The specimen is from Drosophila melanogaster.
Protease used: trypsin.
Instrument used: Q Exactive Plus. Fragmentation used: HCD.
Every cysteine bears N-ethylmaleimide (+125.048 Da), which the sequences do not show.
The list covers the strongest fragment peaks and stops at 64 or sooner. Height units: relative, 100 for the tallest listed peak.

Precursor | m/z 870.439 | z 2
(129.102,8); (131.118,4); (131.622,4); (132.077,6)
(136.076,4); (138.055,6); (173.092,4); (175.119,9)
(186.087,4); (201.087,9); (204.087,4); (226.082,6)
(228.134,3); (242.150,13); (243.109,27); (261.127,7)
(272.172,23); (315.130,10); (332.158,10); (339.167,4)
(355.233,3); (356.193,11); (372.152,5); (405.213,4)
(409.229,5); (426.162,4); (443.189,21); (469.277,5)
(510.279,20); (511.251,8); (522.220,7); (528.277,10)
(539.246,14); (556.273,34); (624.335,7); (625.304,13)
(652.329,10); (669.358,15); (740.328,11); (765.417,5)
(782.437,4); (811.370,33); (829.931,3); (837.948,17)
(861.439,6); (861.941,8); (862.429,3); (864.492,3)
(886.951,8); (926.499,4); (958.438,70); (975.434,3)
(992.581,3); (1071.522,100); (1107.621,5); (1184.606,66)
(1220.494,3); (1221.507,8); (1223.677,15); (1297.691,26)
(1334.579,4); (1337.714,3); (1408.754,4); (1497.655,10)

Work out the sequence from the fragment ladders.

The neutral mass of the precursor (m/z 870.439, 2+) is 1738.863 Da.

Take water plus a proton (19.018) as the start and read the y series from the C-terminus:
y1 175.119: +156.101 = R
y2 272.172: +97.053 = P
y3 409.229: +137.057 = H
y4 510.279: +101.050 = T
y5 625.304: +115.025 = D
y6 740.328: +115.024 = D
y7 811.370: +71.042 = A
y8 958.438: +147.068 = F
y9 1071.522: +113.084 = L/I
y10 1184.606: +113.084 = L/I
y11 1297.691: +113.085 = L/I
What is left from the last y ion to MH+: 442.18 = a stretch of undetermined residues

The b ions, taken from the N-terminus, build up from a proton (1.007):
b2 201.087: +200.080 = a gap that may be A + E (this step gives no order)
b3 315.130: +114.043 = N
b4 443.189: +128.059 = Q
b5 556.273: +113.084 = L/I
b6 669.358: +113.085 = L/I
b7 782.437: +113.079 = L/I

Combined: [200.080]NQLLLFADDTHPR. These steps give only the mass of each gap. Leu and Ile weigh the same, so both are written L.

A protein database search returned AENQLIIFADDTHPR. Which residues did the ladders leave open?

The gap of 200.080 is AE, calculated 200.080.
Its calculated mass is 1738.864 Da, and the precursor gives 1738.863.

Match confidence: 0.99
What each peak is: 175.119 y1; 272.172 y2; 409.229 y3; 510.279 y4; 625.304 y5; 740.328 y6; 811.370 y7; 958.438 y8; 1071.522 y9; 1184.606 y10; 1297.691 y11; 201.087 b2; 315.130 b3; 443.189 b4; 556.273 b5; 669.358 b6; 782.437 b7; 426.162 b4-NH3; 539.246 b5-NH3; 652.329 b6-NH3; 765.417 b7-NH3; 173.092 a2; 528.277 a5; 861.439 precursor-H2O++; 242.150 int(QL); 243.109 int(NQ); 355.233 int(QLI); 356.193 int(NQL); 372.152 int(ENQ); 469.277 int(NQLI); 861.941 precursor-H2O++ iso1